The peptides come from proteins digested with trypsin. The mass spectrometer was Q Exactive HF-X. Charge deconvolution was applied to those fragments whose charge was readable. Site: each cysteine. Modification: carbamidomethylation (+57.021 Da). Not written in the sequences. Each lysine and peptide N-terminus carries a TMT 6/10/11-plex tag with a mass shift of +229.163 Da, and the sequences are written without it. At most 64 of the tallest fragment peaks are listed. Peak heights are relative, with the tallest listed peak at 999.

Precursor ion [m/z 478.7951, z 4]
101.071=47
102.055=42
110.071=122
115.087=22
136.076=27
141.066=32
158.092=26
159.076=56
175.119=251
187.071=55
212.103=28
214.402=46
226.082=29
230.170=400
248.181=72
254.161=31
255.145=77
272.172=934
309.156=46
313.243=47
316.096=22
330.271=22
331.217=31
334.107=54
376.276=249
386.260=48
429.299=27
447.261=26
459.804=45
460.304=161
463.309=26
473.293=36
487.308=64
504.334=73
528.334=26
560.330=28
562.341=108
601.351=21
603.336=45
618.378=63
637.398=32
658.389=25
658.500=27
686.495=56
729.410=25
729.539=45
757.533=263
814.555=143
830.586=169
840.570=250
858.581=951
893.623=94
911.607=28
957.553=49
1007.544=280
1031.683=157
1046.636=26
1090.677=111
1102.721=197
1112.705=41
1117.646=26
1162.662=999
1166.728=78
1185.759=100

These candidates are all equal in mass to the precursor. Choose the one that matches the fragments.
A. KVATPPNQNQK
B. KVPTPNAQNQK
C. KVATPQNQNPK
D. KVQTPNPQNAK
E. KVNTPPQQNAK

It is A, KVATPPNQNQK. Counting the matched b and y ions gives 7 for A, 5 for B, 4 for C, 3 for D and 2 for E.

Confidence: 0.99
Peak assignments: b4 858.581 | intact tag 230.170 | b3 757.533 | b4-H2O 840.570 | y1 376.276 | a4 830.586 | b7 1166.728 | y2 504.334 | y2-NH3 487.308 | y3 618.378 | b2 686.495 | imm Q 101.071 | internal PPN 309.156 | a3 729.539 | a2 658.500 | y4-NH3 729.410 | y3-NH3 601.351